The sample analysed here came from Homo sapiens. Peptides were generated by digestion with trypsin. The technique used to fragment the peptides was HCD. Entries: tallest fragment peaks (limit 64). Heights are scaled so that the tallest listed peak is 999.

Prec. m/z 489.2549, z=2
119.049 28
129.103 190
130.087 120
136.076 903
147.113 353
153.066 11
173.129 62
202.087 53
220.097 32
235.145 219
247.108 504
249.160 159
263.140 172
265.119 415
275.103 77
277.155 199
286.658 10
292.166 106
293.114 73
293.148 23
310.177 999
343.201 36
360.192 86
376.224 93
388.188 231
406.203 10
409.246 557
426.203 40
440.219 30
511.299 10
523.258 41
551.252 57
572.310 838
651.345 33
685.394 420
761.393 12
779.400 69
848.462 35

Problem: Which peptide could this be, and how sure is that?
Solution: EYLYVYK
ID confidence: 0.99

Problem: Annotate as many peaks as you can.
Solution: 129.10: y(1)-H2O; 130.09: y(1)-NH3; 136.08: Imm-Y; 147.11: y(1); 235.15: YV-CO internal; 249.16: YL-CO internal; 263.14: YV internal; 265.12: a(2); 275.10: b(2)-H2O; 277.16: YL internal; 286.66: y(4)++; 292.17: y(2)-H2O; 293.11: b(2); 293.15: y(2)-NH3; 310.18: y(2); 343.20: y(5)++; 376.22: LYV internal; 388.19: b(3)-H2O; 406.20: b(3); 409.25: y(3); 426.20: YVY internal; 440.22: YLY internal; 551.25: b(4)-H2O; 572.31: y(4); 685.39: y(5); 848.46: y(6)

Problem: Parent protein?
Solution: Trafficking protein particle complex subunit 8 (TRAPPC8, Q9Y2L5), residues 645 to 651.

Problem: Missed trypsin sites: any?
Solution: No site was missed.

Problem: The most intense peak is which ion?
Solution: Peak at m/z 310.177, assigned y(2): the last 2 residues (YK), charge 1+.

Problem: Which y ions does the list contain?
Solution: y1, y2, y3, y4, y5 and y6.